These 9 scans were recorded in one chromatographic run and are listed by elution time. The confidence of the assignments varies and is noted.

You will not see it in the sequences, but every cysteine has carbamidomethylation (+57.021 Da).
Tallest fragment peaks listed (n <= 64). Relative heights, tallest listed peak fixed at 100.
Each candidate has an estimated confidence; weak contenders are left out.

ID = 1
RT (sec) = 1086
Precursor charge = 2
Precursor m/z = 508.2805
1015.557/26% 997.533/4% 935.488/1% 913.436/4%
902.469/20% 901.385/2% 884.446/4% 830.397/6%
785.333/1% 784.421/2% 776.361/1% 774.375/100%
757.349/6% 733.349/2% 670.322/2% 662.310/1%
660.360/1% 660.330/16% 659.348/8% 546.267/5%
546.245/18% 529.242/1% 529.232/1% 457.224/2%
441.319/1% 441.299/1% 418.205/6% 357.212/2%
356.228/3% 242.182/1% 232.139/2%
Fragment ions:
- y2, 232.139
- b3, 357.212
- y4, 418.205
- y5-NH3, 529.232
- y5, 546.267
- y6, 659.348
- y7-NH3, 757.349
- y7, 774.375
- b7, 784.421
- y8, 902.469
- precursor, 1015.557
Call: LKN(deam)IQADGR (0.95)

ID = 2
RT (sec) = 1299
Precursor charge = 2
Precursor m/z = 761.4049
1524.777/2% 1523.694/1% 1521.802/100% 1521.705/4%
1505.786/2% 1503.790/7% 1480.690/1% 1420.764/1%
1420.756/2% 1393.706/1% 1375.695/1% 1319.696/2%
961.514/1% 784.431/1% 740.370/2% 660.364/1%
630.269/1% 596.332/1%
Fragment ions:
- y11 2+, 660.364
- y8, 961.514
- y11, 1319.696
- b12, 1375.695
- y12, 1420.756
- precursor, 1521.802
Call: TTETKDIN(deam)KLTEK (0.70)

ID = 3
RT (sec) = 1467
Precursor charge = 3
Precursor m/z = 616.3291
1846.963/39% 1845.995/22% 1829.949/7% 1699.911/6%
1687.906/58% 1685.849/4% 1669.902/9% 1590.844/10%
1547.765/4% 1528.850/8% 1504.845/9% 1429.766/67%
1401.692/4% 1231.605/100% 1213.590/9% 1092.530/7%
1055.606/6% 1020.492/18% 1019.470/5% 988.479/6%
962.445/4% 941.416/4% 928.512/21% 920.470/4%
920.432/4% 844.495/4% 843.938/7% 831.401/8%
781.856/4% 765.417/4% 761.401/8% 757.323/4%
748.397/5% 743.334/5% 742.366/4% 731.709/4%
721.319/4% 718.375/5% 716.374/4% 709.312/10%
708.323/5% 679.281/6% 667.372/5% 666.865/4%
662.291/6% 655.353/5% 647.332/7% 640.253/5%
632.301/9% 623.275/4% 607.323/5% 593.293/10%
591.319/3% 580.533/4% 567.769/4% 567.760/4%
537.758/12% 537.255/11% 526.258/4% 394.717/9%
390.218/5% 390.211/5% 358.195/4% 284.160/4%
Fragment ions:
- y12-NH3 2+, 537.758
- y7, 593.293
- y14 2+, 666.865
- y14 2+ isotope, 667.372
- y8, 708.323
- y11, 1020.492
- y15, 1429.766
- y16, 1528.850
- y18, 1699.911
Call: FGNVPLKAPSKN(deam)GSTGGSK (0.45)

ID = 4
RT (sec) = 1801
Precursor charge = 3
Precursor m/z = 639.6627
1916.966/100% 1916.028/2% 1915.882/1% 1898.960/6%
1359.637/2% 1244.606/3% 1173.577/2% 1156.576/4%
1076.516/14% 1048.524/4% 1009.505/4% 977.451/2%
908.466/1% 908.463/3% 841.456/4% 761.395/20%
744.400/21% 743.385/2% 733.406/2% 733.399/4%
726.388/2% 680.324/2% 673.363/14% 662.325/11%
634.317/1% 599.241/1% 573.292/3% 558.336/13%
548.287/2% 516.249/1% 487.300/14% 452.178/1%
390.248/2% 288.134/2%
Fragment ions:
- y3, 390.248
- y4, 487.300
- b4, 548.287
- y5, 558.336
- b5, 662.325
- y6, 673.363
- b12 2+, 680.324
- y7-H2O, 726.388
- a6, 733.399
- b6-H2O, 743.385
- y7, 744.400
- b6, 761.395
- y8, 841.456
- b7, 908.463
- y10, 1009.505
- a9, 1048.524
- b9, 1076.516
- y11, 1156.576
- b10, 1173.577
- b11, 1244.606
- b12, 1359.637
- precursor, 1916.966
Call: VRYENVFN(-nh3)APADAPSKR (0.75)

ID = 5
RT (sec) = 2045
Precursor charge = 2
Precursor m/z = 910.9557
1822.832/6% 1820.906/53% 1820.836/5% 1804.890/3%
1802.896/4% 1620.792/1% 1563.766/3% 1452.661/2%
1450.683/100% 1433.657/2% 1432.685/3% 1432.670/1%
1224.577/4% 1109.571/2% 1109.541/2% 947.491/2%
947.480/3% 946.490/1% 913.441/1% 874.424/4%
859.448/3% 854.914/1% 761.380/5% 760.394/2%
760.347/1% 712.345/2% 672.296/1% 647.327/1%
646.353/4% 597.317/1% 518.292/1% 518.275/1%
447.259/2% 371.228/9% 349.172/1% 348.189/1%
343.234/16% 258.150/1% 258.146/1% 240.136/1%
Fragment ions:
- b3-H2O, 240.136
- b3, 258.146
- a4, 343.234
- y3, 348.189
- b4, 371.228
- y4, 447.259
- y5, 518.292
- b6, 597.317
- y7, 646.353
- b7, 712.345
- y8, 760.394
- y9, 859.448
- y10, 946.490
- y11, 1109.571
- y12, 1224.577
- y14-H2O, 1432.670
- y14-NH3, 1433.657
- y14, 1450.683
- y15, 1563.766
- y16, 1620.792
- precursor, 1820.906
Call: ISGIPEN(deam)YSVNGAAVNSK (0.55); alternatively ISGIPENYSVN(deam)GAAVNSK (0.45)

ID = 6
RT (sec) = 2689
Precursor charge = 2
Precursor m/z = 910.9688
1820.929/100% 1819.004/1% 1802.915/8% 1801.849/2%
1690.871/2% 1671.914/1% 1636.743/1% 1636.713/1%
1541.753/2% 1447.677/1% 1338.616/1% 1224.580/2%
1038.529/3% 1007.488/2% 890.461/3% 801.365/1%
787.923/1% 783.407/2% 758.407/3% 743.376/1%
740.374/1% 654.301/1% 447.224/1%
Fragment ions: no ion series assigned
Call: no confident match

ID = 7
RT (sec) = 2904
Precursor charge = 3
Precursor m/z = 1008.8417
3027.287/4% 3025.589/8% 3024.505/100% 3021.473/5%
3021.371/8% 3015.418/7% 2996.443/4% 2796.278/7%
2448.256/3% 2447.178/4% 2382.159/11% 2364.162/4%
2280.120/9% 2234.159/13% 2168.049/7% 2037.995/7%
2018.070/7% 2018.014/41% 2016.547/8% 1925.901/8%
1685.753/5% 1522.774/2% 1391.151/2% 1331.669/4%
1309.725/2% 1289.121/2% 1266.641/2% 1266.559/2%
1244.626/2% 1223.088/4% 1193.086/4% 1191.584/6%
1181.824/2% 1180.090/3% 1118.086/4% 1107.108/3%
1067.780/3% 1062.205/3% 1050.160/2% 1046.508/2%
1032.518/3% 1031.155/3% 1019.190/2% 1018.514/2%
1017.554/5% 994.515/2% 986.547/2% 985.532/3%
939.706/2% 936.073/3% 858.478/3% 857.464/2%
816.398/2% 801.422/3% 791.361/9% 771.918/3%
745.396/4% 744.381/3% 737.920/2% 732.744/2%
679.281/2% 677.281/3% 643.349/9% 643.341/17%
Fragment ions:
- y6, 643.341
- y7, 744.381
- y14 2+, 771.918
- b7, 791.361
- y8, 857.464
- y9, 985.532
- y19 2+, 1018.514
- b22 2+, 1191.584
- y19-H2O, 2018.014
- b20, 2168.049
- y21, 2234.159
- b22-H2O, 2364.162
- b22, 2382.159
- y23, 2448.256
- precursor, 3024.505
Call: INYDAN(deam)VPTDHLAGPAFQ(deam)IQITPPSTNK (0.30); alternatively IN(deam)YDANVPTDHLAGPAFQ(deam)IQITPPSTNK (0.20); alternatively INYDAN(deam)VPTDHLAGPAFQIQ(deam)ITPPSTNK (0.10); alternatively IN(deam)YDANVPTDHLAGPAFQIQ(deam)ITPPSTNK (0.05)

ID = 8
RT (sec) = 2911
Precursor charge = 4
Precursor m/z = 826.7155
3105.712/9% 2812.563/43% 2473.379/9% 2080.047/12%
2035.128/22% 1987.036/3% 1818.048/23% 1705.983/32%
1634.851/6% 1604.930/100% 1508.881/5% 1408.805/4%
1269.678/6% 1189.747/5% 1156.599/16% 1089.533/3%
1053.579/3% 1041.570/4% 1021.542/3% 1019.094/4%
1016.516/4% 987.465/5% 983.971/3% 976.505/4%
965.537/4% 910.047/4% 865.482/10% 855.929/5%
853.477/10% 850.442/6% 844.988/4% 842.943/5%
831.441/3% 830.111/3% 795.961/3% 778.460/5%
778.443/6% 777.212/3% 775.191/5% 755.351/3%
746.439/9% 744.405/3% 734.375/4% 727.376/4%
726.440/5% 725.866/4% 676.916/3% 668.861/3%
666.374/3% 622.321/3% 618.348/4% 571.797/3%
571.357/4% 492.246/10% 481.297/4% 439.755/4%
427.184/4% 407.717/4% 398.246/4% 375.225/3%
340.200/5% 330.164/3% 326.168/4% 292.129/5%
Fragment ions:
- YQ internal, 292.129
- ISE internal, 330.164
- PNK internal, 340.200
- y3, 375.225
- b4, 492.246
- y5, 618.348
- b13-H2O 2+, 734.375
- y6, 746.439
- b7, 831.441
- y15-NH3 2+, 844.988
- b15 2+, 850.442
- y15 2+, 853.477
- y16 2+, 910.047
- y17-H2O 2+, 965.537
- b9, 1041.570
- b10, 1156.599
- b11, 1269.678
- y14, 1604.930
- y15, 1705.983
- y18, 2035.128
- y22, 2473.379
- y25, 2812.563
Call: SIYQPNKPIDISELTPGTYILTIKDKN(deam)IK (0.85)

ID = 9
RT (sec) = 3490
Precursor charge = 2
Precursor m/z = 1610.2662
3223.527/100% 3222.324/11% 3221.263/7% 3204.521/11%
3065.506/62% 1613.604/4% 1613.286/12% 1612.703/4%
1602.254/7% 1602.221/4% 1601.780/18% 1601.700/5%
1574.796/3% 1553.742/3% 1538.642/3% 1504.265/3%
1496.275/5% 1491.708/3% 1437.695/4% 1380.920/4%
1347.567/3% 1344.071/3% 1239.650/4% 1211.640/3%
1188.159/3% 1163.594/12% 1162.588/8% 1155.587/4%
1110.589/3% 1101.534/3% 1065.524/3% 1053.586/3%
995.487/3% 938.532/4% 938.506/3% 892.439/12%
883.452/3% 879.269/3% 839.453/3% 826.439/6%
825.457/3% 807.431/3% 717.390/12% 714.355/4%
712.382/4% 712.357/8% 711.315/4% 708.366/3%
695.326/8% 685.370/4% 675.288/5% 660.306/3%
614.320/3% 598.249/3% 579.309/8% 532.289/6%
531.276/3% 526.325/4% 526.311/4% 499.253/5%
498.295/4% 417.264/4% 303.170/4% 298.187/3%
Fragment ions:
- y4-H2O, 499.253
- b7-NH3, 695.326
- b7, 712.357
- y6, 717.390
- b8-H2O, 807.431
- b8, 825.457
- b9, 938.532
- y9, 1065.524
- b11, 1110.589
- y10, 1162.588
- precursor-NH3 2+, 1601.780
Call: VQ(deam)NALGQIIN(deam)GYYDSGTNFPANYSIDVQR (0.35); alternatively VQNALGQ(deam)IIN(deam)GYYDSGTNFPANYSIDVQR (0.25); alternatively VQN(deam)ALGQIIN(deam)GYYDSGTNFPANYSIDVQR (0.20)

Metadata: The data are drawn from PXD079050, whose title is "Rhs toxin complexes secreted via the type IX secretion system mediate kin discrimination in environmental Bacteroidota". The sample material stems from Chryseobacterium nematophagum. Recorded for this sample: material: culture supernatant (secreted proteins); genotype: wild type; time: overnight culture; extract: TCA precipitation. The digest was prepared with trypsin. Data were collected on timsTOF HT.